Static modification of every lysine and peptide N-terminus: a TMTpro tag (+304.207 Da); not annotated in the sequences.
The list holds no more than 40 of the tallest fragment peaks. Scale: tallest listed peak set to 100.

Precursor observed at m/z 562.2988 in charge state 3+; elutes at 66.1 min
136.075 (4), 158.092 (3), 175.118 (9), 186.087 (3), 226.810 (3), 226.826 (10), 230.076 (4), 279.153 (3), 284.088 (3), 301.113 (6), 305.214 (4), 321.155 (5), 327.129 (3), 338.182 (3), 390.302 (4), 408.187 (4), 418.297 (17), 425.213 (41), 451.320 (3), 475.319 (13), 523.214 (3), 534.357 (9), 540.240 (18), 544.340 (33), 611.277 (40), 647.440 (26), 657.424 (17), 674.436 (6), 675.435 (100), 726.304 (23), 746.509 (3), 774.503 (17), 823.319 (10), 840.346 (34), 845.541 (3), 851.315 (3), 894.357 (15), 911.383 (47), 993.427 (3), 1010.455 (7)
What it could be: {"IGSLVANDADSYR": 0.99}
Modified residues: only the fixed ones
Theoretical neutral mass: 1683.8753 Da
Bond coverage: 11 of 12
Residues the ladder does not order: S3-L4
What each peak is: 675.435 (b(4)); 911.383 (y(8)); 425.213 (y(3)); 611.277 (y(5)); 840.346 (y(7)); 544.340 (b(3)-H2O); 647.440 (a(4)); 726.304 (y(6)); 540.240 (y(4)); 657.424 (b(4)-H2O); 774.503 (b(5)); 418.297 (b(1)); 894.357 (y(8)-NH3); 475.319 (b(2)); 823.319 (y(7)-NH3); 534.357 (a(3)); 175.118 (y(1)); 1010.455 (y(9)); 301.113 (int. AND); 321.155 (y(2)-NH3); 305.214 (intact tag); 390.302 (a(1)); 408.187 (y(3)-NH3); 230.076 (int. ND); 136.075 (imm. Y); 845.541 (b(6)); 186.087 (int. AN); 338.182 (y(2)); 523.214 (y(4)-NH3); 746.509 (a(5)); 993.427 (y(9)-NH3); 158.092 (y(1)-NH3)

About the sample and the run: The digest was prepared with trypsin. Measured on Orbitrap Fusion Lumos.